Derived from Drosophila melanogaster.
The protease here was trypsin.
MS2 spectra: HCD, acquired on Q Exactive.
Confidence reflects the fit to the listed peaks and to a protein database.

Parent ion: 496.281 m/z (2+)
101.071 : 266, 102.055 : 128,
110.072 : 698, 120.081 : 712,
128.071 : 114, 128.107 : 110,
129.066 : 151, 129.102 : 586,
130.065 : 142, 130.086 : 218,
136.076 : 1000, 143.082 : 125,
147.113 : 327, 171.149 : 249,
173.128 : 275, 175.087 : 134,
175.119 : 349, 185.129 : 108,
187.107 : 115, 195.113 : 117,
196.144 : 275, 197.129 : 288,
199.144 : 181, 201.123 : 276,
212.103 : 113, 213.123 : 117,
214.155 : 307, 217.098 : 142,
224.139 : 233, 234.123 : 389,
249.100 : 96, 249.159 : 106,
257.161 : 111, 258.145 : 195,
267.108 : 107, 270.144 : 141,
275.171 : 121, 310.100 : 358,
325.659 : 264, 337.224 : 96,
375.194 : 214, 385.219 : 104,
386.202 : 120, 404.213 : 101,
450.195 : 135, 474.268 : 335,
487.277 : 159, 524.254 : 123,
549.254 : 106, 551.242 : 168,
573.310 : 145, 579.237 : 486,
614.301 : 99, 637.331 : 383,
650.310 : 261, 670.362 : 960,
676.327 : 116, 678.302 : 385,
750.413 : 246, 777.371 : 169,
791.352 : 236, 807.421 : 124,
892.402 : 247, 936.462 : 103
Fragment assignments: a1 101.071; y1-H2O 129.102; y1-NH3 130.086; imm(Y) 136.076; y1 147.113; a2 214.155; b2-H2O 224.139; y2-H2O 257.161; y2-NH3 258.145; y2 275.171; b3-H2O 337.224; y3-H2O 385.219; y3-NH3 386.202; y4 474.268; parent-H2O²⁺ 487.277; y5 637.331; y6 750.413
Candidates, best first:
- QLLYAQQK: 99%
Modified residues: none; Explained intensity: 31%; Cleavages seen: 5 of 7; Protein's organism: Drosophila melanogaster; Measured neutral mass: 990.547 Da; Order taken from the database: Q1-L2, A5-Q6